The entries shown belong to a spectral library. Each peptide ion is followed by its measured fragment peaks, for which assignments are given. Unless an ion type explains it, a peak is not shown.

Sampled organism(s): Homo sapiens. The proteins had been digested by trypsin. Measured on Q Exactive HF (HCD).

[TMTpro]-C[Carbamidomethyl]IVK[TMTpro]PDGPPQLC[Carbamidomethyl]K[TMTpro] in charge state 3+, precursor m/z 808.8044
305.214	0.583 whole tag
437.252	0.100 a1
451.320	0.661 y1
465.246	0.443 b1
523.803	0.201 y6^2
550.336	0.158 a2
555.354	0.634 b4^2
578.331	0.415 b2
611.351	0.629 y2
649.405	0.116 a3
661.395	0.816 b6^2
677.400	0.544 b3
689.906	0.273 b7^2
724.436	0.392 y3
852.497	0.099 y4
1046.601	0.369 y6
1103.622	1.000 y7
1109.702	0.347 b4
1218.654	0.118 y8
1315.704	0.625 y9
1321.779	0.194 b6
Reliability: 0.99

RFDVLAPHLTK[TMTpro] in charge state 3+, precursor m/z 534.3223
110.072	0.463 immonium H
120.081	0.031 immonium F
207.124	0.227 PH-28 internal
223.156	0.028 HL-28 internal
235.119	0.216 PH internal
251.151	0.041 HL internal
305.214	0.175 whole tag
306.158	0.026 APH internal
316.181	0.031 b5^2
351.700	0.062 b6^2
401.759	0.033 y4^2
402.177	0.026 b3-17
419.204	0.169 b3
451.320	0.321 y1
468.757	0.091 b8^2
518.273	0.229 b4
552.369	0.516 y2
603.361	0.047 a5
631.357	0.368 b5
647.440	0.029 y3-18
665.453	0.276 y3
674.399	0.230 a6
685.368	0.050 b6-17
702.394	1.000 b6
799.446	0.092 b7
802.515	0.064 y4
908.508	0.029 a8
936.504	0.060 b8
Reliability: 0.99

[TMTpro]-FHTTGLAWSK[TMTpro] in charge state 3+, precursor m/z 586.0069
110.072	0.406 immonium H
159.092	0.368 immonium W
230.129	0.048 AW-28 internal
258.123	0.047 AW internal
272.161	0.046 TGL internal
295.175	0.255 b2^2
305.215	0.158 whole tag
336.693	0.152 b3-18^2
345.699	0.221 b3^2
354.205	0.057 y3-17^2
387.217	0.194 b4-18^2
396.223	0.049 b4^2
415.728	0.680 b5-18^2
424.288	0.106 a1
424.733	0.519 b5^2
451.321	0.516 y1
452.284	0.502 b1
472.270	0.066 b6-18^2
481.276	0.123 b6^2
481.777	0.149 b6^2 isotope
516.794	0.047 b7^2
538.353	1.000 y2
561.348	0.084 a2
589.343	0.324 b2
690.390	0.067 b3
724.433	0.373 y3
795.470	0.212 y4
848.460	0.087 b5
Reliability: 0.99

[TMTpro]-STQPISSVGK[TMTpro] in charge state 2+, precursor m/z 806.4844
183.150	0.035 PI-28 internal
211.144	0.031 PI internal
298.176	0.025 PIS internal
305.215	0.211 whole tag
364.252	0.047 a1
392.247	0.324 b1
451.321	0.238 y1
465.301	0.049 a2
475.284	0.069 b2-18
493.295	0.253 b2
508.342	0.686 y2
593.359	0.240 a3
603.344	0.159 b3-18
607.411	0.176 y3
621.354	1.000 b3
694.443	0.242 y4
718.406	0.070 b4
763.467	0.026 y5-18
781.476	0.479 y5
797.481	0.060 p-18^2
797.977	0.094 p-17^2
803.496	0.101 a5
831.488	0.399 b5
894.559	0.058 y6
900.518	0.034 b6-18
918.524	0.169 b6
973.604	0.039 y7-18
977.557	0.029 a7
987.545	0.114 b7-18
991.613	0.798 y7
1005.557	0.144 b7
1076.636	0.031 a8
1086.613	0.105 b8-18
1101.661	0.024 y8-18
1102.646	0.063 y8-17
1104.625	0.134 b8
1119.673	0.033 y8
1161.648	0.052 b9
1220.726	0.071 y9
Reliability: 0.99

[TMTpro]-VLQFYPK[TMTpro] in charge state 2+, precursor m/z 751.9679
120.081	0.058 immonium F
136.076	0.061 immonium Y
242.151	0.061 LQ internal
305.215	0.229 whole tag
376.288	0.230 a1
389.218	0.035 LQF internal
404.283	0.556 b1
451.320	0.249 y1
489.373	0.026 a2
517.368	0.265 b2
548.374	1.000 y2
617.433	0.050 a3
645.427	0.324 b3
711.438	0.203 y3
764.501	0.110 a4
792.497	0.310 b4
858.506	0.101 y4
927.561	0.085 a5
955.560	0.217 b5
969.542	0.030 y5-17
986.565	0.050 y5
1099.652	0.069 y6
Reliability: 0.99

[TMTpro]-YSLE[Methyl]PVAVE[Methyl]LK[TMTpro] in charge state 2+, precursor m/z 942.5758
169.134	0.070 PV-28 internal
197.129	0.084 PV internal
268.166	0.094 PVA internal
305.215	0.372 whole tag
367.234	0.081 PVAV internal
440.283	0.187 a1
451.321	1.000 y1
468.279	0.364 b1
510.293	0.063 PVAVE[Methyl] internal
537.301	0.059 b2-18
555.311	0.441 b2
564.405	0.439 y2
640.399	0.172 a3
650.383	0.118 b3-18
668.394	0.653 b3
707.463	0.413 y3
783.460	0.093 a4
806.532	0.175 y4
811.454	0.995 b4
877.569	0.216 y5
976.646	0.055 y6
1007.566	0.144 b6
1073.691	0.583 y7
1078.608	0.239 b7
1177.681	0.115 b8
1216.741	0.074 y8
1320.740	0.162 b9
1433.830	0.055 b10
Reliability: 0.90